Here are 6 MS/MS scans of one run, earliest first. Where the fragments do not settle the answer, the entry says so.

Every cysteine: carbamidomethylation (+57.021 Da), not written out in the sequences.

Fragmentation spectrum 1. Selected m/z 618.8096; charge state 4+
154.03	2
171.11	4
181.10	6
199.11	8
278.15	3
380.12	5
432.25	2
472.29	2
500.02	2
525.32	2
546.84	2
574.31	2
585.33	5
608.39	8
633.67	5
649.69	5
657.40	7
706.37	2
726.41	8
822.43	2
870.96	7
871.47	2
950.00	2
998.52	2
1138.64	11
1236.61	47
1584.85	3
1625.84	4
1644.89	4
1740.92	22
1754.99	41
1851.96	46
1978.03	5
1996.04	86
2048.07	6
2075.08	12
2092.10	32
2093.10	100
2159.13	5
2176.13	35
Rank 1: TPT(ph)PPGTPPHDSSQLRPRPTPR, favoured; alternatively T(ph)PTPPGTPPHDSSQLRPRPTPR, outside chance
Localization is not certain.
Peaks accounted for for the first candidate: 2093.10: y19, 1996.04: y18, 1236.61: precursor++, 2176.13: y20-H3PO4, 1740.92: y15, 2075.08: y19-H2O, 199.11: b2, 870.96: y15++, 181.10: b2-H2O, 380.12: b3, 633.67: y17+++, 1978.03: y18-H2O, 1625.84: y14-H2O, 171.11: a2, 998.52: y18++, 822.43: y14++, 432.25: y11+++, 950.00: y17++

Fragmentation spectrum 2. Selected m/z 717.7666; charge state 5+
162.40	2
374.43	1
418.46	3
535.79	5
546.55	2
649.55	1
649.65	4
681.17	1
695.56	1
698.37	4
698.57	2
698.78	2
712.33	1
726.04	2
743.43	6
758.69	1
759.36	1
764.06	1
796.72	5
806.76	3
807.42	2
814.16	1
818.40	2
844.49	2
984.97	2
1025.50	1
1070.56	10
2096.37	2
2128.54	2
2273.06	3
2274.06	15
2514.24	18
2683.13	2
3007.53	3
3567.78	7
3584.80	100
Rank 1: DRLPSFRPERPRS(ph)PNQMEIKPETPTLDAVK, outside chance; alternatively DRLPS(ph)FRPERPRSPNQMEIKPETPTLDAVK, outside chance
Localization is not certain.
Peaks accounted for for the first candidate: 3584.80: precursor, 2274.06: b18, 1070.56: y10, 743.43: y7, 535.79: y10++, 698.37: b6-H2O, 844.49: y8, 758.69: b18+++

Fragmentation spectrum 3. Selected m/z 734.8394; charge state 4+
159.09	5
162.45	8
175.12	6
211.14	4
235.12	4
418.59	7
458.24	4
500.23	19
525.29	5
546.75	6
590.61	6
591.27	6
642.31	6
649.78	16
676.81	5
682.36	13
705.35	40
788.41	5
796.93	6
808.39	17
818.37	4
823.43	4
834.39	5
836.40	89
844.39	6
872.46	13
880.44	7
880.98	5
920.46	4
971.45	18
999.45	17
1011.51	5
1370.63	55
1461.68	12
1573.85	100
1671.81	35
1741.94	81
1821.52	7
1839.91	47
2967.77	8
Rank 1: HPYIHGMYPAPLAQPERGS(ph)LAS(ph)LDR, probable
Modifications: phosphorylation on S19 and phosphorylation on S22
Precursor mass error: +1.5 ppm
Intensity explained: 30%
Peaks accounted for: 1839.91: y17-H3PO4, 705.35: b6, 1671.81: y15-H3PO4, 500.23: b8++, 971.45: a8, 999.45: b8, 1461.68: y13-H3PO4, 175.12: y1, 590.61: y15+++, 920.46: y17-H3PO4++, 818.37: b7-H2O, 235.12: b2

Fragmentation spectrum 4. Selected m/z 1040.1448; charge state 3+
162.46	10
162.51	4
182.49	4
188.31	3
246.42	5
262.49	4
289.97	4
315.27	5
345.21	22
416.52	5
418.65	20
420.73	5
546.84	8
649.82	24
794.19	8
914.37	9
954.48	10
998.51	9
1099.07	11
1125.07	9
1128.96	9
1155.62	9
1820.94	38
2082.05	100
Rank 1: (pyro)-QNSSTDDLLSSS(ph)PESQHGGTKDNVLLPTK, outside chance; alternatively (pyro)-QNSS(ph)TDDLLSSSPESQHGGTKDNVLLPTK, outside chance; alternatively (pyro)-QNS(ph)STDDLLSSSPESQHGGTKDNVLLPTK, outside chance; alternatively (pyro)-QNSST(ph)DDLLSSSPESQHGGTKDNVLLPTK, outside chance
Localization is not certain.
Peaks accounted for for the first candidate: 1820.94: y17, 345.21: y3

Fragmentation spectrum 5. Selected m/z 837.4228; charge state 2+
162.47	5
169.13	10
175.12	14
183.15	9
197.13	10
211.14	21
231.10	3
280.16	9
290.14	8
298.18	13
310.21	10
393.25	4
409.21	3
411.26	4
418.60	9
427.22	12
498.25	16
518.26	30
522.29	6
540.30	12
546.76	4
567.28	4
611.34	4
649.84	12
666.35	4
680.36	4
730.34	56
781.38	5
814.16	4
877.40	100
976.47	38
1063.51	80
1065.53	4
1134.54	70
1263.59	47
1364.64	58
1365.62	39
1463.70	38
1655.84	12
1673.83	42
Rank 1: IPSELAPHSKVY(ph)PR, probable
Modifications: phosphorylation on Y12
Precursor mass error: -1.6 ppm
Intensity explained: 42%
Peaks accounted for: 1063.51: y8, 1134.54: y9, 1673.83: precursor, 1463.70: y12, 211.14: b2, 498.25: internal PSELA, 175.12: y1, 298.18: b3, 540.30: b5, 427.22: b4, 183.15: a2, 280.16: b3-H2O, 522.29: b5-H2O, 611.34: b6, 409.21: b4-H2O

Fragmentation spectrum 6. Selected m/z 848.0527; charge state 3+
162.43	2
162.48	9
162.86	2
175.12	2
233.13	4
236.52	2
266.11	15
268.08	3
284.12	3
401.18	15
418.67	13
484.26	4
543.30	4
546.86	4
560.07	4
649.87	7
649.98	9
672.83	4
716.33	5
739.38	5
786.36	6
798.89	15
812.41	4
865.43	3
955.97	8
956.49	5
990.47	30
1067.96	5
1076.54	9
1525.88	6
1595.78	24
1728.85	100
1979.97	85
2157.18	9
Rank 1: EGPYSS(ph)LPSLSHMSHIFQSTTR, uncertain; alternatively EGPYS(ph)SLPSLSHMSHIFQSTTR, outside chance; alternatively EGPY(ph)SSLPSLSHMSHIFQSTTR, outside chance
Localization is not certain.
Peaks accounted for for the first candidate: 1728.85: y15, 266.11: b3-H2O, 1076.54: y9, 955.97: y17-H3PO4++, 716.33: y12++, 739.38: y6, 672.83: y11++, 284.12: b3, 175.12: y1

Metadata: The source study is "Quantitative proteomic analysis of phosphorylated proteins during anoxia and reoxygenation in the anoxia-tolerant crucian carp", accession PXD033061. The analysed material came from Carassius carassius. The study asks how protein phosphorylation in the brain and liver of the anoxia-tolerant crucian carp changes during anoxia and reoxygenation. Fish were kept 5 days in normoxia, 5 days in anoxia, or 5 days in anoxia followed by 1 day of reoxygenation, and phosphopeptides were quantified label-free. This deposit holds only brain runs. The sample: material: brain; extract: phosphopeptides (TiO2 enrichment). Proteins were subjected to digestion with trypsin. The mass spectrometer was Q Exactive.